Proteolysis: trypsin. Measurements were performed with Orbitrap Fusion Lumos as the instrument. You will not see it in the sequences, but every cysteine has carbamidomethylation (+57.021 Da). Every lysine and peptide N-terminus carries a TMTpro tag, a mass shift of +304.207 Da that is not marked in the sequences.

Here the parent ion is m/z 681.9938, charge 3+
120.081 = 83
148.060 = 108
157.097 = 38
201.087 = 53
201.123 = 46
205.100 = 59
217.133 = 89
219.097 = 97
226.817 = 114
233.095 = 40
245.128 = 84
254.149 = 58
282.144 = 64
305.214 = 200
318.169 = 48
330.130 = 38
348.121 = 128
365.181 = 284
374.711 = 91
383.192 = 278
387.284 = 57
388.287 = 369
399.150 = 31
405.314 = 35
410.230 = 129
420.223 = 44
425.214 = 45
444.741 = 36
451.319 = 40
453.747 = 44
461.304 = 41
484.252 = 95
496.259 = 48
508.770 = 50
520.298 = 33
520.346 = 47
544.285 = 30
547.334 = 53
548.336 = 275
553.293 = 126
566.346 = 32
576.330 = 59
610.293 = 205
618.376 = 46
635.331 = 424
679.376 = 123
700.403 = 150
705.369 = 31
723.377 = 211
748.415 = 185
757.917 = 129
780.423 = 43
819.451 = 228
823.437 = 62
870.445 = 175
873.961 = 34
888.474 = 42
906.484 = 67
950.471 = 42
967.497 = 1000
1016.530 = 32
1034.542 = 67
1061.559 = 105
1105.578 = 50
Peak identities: y1 +E 148.060, y2 +A 219.097, b3 +SQD 635.331, b4 +L 748.415, b5 +A 819.451, b6 +S 906.484, b7 +Q 1034.542, b8 +A 1105.578, y2-H2O 201.087, y3-H2O 330.130, b6-H2O 888.474, b7-H2O 1016.530, Imm-F 120.081, intact tag 305.214
Top candidate: SQDLASQAEESFVEAE
Est. probability: 99%
Could also be: none in contention
Chemical formula: C80[13C]7H135N19[15N]2O35; Calculated monoisotopic mass: 2042.9605 Da; Bond coverage: 8 of 15; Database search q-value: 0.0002; Observed mass: 2042.960 Da; Residues the ladder does not order: S1-D3, E9-E14